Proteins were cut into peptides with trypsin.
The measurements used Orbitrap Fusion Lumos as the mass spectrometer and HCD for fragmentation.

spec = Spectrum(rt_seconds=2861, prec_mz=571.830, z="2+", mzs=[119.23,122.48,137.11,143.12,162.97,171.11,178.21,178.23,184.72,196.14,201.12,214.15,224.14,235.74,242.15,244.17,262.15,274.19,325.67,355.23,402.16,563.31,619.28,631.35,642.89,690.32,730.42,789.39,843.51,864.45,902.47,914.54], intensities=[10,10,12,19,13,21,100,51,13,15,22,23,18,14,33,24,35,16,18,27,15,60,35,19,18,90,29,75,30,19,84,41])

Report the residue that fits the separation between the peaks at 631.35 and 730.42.
That is a gap of 99.07, so it matches valine (V) (residue mass 99.07).

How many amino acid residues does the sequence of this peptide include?
9 residues in total.

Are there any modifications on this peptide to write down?
Yes. Reportable: a diglycine remnant of ubiquitin on K6.

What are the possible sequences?
EVALVK(gg)DVR
Probability: 0.99

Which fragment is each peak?
ion	m/z
y2	274.19
y4	631.35
y5	730.42
y6	843.51
y7	914.54
a2	201.12
precursor-NH3²⁺	563.31
Further peaks fit a co-eluting peptide: QLIVANAGDSR [z=2] - b2 242.15, y2 262.15, b3 355.23, y6 619.28, y7 690.32, y8 789.39